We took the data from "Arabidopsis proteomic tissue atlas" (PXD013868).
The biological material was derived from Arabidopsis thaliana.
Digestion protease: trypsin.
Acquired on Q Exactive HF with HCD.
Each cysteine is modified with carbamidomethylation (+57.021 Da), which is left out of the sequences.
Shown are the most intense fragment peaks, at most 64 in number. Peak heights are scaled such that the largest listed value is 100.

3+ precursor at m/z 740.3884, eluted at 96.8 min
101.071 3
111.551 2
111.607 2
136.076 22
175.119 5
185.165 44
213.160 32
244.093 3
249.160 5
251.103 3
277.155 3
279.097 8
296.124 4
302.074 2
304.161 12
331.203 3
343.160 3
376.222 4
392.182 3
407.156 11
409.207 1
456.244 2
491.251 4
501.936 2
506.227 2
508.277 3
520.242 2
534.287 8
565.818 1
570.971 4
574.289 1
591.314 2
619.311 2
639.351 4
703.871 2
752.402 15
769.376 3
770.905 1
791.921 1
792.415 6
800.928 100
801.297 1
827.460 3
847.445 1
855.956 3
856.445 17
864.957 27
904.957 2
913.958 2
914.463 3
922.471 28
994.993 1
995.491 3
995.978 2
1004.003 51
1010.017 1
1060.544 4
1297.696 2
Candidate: VLYDQPPEFFRPALLEER
Chance of being right: 0.99
Mods: none; Formula: C104H155N25O29; Calculated mass: 2218.1423 Da; Error: +0.5 ppm; Intensity explained: 89%; Backbone bonds with an ion: 12 of 17; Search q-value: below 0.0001; Neutral mass: 2218.143 Da; Order taken from the database: F10-R11, P12-E16
Annotated peaks: 800.928 -> y13 2+, 1004.003 -> y16 2+, 185.165 -> a2, 213.160 -> b2, 922.471 -> y15 2+, 864.957 -> y14 2+, 136.076 -> immonium Y, 856.445 -> y14-NH3 2+, 752.402 -> y12 2+, 304.161 -> y2, 407.156 -> int(YDQ), 279.097 -> int(YD), 792.415 -> y13-NH3 2+, 175.119 -> y1, 249.160 -> int(LY-CO), 491.251 -> b4, 639.351 -> y10 2+, 1060.544 -> y17 2+, 376.222 -> b3, 101.071 -> immonium Q, 277.155 -> int(LY), 392.182 -> int(LYD), 855.956 -> y14-H2O 2+, 827.460 -> y7, 995.491 -> y16-NH3 2+, 251.103 -> int(YD-CO), 914.463 -> y15-NH3 2+ isotope, 244.093 -> int(DQ), 520.242 -> int(LYDQ), 619.311 -> b5, 913.958 -> y15-NH3 2+, 591.314 -> a5, 703.871 -> y11 2+, 791.921 -> y13-H2O 2+, 994.993 -> y16-H2O 2+, 565.818 -> y9 2+